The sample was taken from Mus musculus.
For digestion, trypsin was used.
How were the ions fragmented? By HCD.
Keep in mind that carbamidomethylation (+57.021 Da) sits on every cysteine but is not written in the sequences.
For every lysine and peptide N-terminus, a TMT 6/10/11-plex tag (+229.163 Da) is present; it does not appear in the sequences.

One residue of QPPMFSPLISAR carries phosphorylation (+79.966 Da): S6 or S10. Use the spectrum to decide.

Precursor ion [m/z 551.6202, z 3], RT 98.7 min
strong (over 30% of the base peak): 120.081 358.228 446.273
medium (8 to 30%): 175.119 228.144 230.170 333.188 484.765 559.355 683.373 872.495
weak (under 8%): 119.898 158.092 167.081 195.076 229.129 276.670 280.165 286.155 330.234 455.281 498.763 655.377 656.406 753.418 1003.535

Agreement with y3+ at 333.188, y4+ at 446.273 and y5+ at 559.355 is found for S6 but not for S10. Site assignment: S6 (QPPMFS(ph)PLISAR).

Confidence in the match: confident, 99%
Peak assignments: {"b1+": 358.228, "y4+": 446.273, "imm. F": 120.081, "y8-H3PO4+": 872.495, "b4+": 683.373, "y1+": 175.119, "y2-H2O+": 228.144, "y5+": 559.355, "y3+": 333.188, "tag ion": 230.170, "y6+": 656.406, "y1-NH3+": 158.092, "a4+": 655.377, "b2+": 455.281, "y9-H3PO4+": 1003.535, "a1+": 330.234, "y2-NH3+": 229.129}